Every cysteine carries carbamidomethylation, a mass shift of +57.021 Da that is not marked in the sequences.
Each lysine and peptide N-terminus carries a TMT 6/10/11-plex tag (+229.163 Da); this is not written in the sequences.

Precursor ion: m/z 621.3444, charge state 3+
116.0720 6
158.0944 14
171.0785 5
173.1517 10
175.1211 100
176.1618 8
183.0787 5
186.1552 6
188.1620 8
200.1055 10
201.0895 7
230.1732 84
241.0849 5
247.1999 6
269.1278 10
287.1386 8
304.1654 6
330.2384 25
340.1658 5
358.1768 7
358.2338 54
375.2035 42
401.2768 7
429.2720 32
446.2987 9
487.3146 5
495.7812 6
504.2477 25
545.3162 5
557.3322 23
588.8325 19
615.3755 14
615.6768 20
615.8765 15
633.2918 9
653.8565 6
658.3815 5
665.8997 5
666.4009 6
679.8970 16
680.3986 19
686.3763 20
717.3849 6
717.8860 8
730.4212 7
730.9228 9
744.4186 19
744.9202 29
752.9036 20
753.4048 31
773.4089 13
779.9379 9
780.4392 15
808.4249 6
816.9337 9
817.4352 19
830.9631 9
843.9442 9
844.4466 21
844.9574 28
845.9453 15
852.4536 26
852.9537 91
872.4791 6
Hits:
- QAQESVKEEAER | almost certain
Modifications: only the fixed ones
Molecular formula: C72[13C]8H134N20[15N]2O28
Calculated monoisotopic mass: 1860.9947 Da
Backbone bonds with an ion: 11 of 11
Taxon: Desulfitobacterium hafniense
Residues whose order the peaks leave open: none
Peak annotations: 158.09 [y1-NH3]; 175.12 [y1]; 183.08 [int. EA-H2O]; 200.11 [int. AQ]; 201.09 [int. EA]; 230.17 [whole tag]; 287.14 [y2-NH3]; 304.17 [y2]; 330.24 [a1]; 358.18 [y3-NH3]; 358.23 [b1]; 375.20 [y3]; 401.28 [a2]; 429.27 [b2]; 487.31 [int. KE]; 495.78 [y6 2+]; 504.25 [y4]; 545.32 [y7 2+]; 557.33 [b3]; 588.83 [y8 2+]; 615.38 [b7 2+]; 615.68 [parent-NH3 3+]; 615.88 [b7 2+ 13C]; 633.29 [y5]; 658.38 [a4]; 679.90 [b8 2+]; 680.40 [b8 2+ 13C]; 686.38 [b4]; 717.38 [y10 2+]; 717.89 [y10 2+ 13C]; 744.42 [b9 2+]; 744.92 [b9 2+ 13C]; 752.90 [y11 2+]; 753.40 [y11 2+ 13C]; 773.41 [b5]; 779.94 [b10 2+]; 780.44 [b10 2+ 13C]; 872.48 [b6]

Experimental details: Sampled organism(s): Desulfitobacterium hafniense DCB-2. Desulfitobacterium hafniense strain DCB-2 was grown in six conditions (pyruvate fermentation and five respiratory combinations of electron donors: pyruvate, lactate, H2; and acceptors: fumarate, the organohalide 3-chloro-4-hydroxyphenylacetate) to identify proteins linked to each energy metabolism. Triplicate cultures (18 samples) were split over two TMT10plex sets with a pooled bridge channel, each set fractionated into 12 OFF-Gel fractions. Conditions of this sample: strain: DCB-2; material: cells; extract: OFF-Gel peptide fraction; fraction: 02. The digest was prepared with trypsin. Peptides were fragmented with HCD and the spectra were recorded on Orbitrap Fusion Lumos.